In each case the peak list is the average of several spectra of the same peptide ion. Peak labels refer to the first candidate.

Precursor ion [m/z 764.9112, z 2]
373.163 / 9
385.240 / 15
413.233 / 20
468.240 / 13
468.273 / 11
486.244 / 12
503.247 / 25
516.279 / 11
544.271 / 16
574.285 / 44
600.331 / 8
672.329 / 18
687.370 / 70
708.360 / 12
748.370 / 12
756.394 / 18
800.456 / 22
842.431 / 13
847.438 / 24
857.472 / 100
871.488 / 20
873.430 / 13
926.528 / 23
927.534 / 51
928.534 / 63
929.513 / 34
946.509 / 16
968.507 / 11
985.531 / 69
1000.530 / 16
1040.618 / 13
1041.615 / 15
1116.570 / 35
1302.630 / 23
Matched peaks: {"503.247": "y4", "574.285": "y5", "687.370": "y6", "800.456": "y7", "857.472": "y8", "985.531": "y9", "1116.570": "y10", "1302.630": "y12", "708.360": "y13(2+)", "413.233": "b4", "544.271": "b5", "672.329": "b6", "842.431": "b8", "968.507": "y9-NH3", "385.240": "a4", "516.279": "a5", "756.394": "p-NH3(2+)"}
Suggested sequence: LLGEMQGLLANVDR
Estimated confidence: 0.99
Chemical formula: C65H113N19O21S
Calculated monoisotopic mass: 1527.8079 Da

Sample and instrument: The sample was obtained from Zea mays. Fragmentation mode: CID.